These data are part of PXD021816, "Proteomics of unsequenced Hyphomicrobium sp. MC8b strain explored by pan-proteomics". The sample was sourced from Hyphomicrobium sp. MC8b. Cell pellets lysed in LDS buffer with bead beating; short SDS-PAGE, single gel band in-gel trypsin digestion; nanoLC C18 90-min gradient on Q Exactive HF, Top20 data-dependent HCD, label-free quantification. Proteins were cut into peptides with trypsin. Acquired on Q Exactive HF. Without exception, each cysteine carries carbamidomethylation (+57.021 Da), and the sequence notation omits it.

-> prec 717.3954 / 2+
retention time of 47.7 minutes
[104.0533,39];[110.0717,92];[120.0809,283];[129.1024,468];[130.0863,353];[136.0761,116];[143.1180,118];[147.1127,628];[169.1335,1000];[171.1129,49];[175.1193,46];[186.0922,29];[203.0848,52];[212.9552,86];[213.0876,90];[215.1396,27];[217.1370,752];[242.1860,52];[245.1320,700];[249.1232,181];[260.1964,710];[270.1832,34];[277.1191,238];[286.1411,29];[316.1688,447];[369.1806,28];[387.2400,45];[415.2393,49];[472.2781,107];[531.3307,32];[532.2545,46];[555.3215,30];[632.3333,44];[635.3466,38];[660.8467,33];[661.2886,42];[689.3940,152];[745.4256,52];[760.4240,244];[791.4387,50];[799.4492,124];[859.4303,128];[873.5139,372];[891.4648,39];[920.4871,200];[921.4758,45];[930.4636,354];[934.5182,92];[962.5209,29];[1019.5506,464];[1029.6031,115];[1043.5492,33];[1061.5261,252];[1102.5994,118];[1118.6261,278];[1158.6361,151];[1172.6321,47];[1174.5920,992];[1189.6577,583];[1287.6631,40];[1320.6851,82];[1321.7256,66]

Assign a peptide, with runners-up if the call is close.
LMAVVERYPDIK, probability 0.99

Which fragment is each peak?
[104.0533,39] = imm. M;[110.0717,92] = unknown;[120.0809,283] = unknown;[129.1024,468] = y1-H2O+;[130.0863,353] = y1-NH3+;[136.0761,116] = imm. Y;[143.1180,118] = internal AV-CO;[147.1127,628] = y1+;[169.1335,1000] = unknown;[171.1129,49] = internal AV;[175.1193,46] = unknown;[186.0922,29] = unknown;[203.0848,52] = internal MA;[212.9552,86] = unknown;[213.0876,90] = internal PD;[215.1396,27] = unknown;[217.1370,752] = a2+;[242.1860,52] = y2-H2O+;[245.1320,700] = b2+;[249.1232,181] = unknown;[260.1964,710] = y2+;[270.1832,34] = internal AVV;[277.1191,238] = unknown;[286.1411,29] = unknown;[316.1688,447] = b3+;[369.1806,28] = unknown;[387.2400,45] = a4+;[415.2393,49] = b4+;[472.2781,107] = y4+;[531.3307,32] = unknown;[532.2545,46] = internal RYPD;[555.3215,30] = unknown;[632.3333,44] = unknown;[635.3466,38] = y5+;[660.8467,33] = y11++;[661.2886,42] = unknown;[689.3940,152] = unknown;[745.4256,52] = unknown;[760.4240,244] = unknown;[791.4387,50] = y6+;[799.4492,124] = b7+;[859.4303,128] = unknown;[873.5139,372] = unknown;[891.4648,39] = unknown;[920.4871,200] = y7+;[921.4758,45] = unknown;[930.4636,354] = unknown;[934.5182,92] = a8+;[962.5209,29] = b8+;[1019.5506,464] = y8+;[1029.6031,115] = unknown;[1043.5492,33] = unknown;[1061.5261,252] = unknown;[1102.5994,118] = unknown;[1118.6261,278] = y9+;[1158.6361,151] = unknown;[1172.6321,47] = y10-NH3+;[1174.5920,992] = b10+;[1189.6577,583] = y10+;[1287.6631,40] = b11+;[1320.6851,82] = y11+;[1321.7256,66] = unknown

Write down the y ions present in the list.
y1, y2, y4, y5, y6, y7, y8, y9, y10 and y11.

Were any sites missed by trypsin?
1; cleavage was missed after R7.

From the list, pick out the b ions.
b2, b3, b4, b7, b8, b10 and b11.